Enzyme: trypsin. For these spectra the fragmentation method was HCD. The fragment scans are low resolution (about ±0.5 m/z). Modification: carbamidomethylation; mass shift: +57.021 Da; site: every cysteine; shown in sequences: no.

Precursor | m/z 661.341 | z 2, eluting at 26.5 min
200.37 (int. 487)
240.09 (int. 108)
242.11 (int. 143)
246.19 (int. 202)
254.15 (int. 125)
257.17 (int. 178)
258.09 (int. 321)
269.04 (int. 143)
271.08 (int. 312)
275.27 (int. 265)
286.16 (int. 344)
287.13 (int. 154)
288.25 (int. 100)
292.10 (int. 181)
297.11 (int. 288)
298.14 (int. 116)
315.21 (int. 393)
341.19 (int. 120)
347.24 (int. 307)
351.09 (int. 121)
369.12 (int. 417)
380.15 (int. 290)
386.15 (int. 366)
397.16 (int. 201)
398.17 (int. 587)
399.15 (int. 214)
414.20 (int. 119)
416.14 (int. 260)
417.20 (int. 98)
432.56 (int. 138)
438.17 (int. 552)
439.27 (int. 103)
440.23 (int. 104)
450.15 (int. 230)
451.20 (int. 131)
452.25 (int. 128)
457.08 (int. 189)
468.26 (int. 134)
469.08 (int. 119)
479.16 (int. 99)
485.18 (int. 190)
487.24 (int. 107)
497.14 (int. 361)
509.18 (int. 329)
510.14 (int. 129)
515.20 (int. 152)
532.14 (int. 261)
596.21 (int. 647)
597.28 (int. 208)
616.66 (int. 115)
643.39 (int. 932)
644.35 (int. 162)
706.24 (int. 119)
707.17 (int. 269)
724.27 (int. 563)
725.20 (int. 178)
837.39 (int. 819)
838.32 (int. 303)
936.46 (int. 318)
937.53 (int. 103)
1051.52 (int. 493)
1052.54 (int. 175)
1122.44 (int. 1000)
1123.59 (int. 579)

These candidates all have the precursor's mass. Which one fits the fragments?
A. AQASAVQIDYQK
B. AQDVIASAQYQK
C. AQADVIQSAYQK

Answer: C

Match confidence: 0.99
Marked peaks: 254.15 -> b_3-NH3, 257.17 -> y_2-H2O, 258.09 -> y_2-NH3, 271.08 -> b_3, 369.12 -> b_4-NH3, 386.15 -> b_4, 438.17 -> y_3, 439.27 -> y_3 M+1, 457.08 -> a_5, 485.18 -> b_5, 509.18 -> y_4, 510.14 -> y_4 M+1, 596.21 -> y_5, 597.28 -> y_5 M+1, 724.27 -> y_6, 725.20 -> y_6 M+1, 837.39 -> y_7, 838.32 -> y_7 M+1, 936.46 -> y_8, 937.53 -> y_8 M+1, 1051.52 -> y_9, 1052.54 -> y_9 M+1, 1122.44 -> y_10, 1123.59 -> y_10 M+1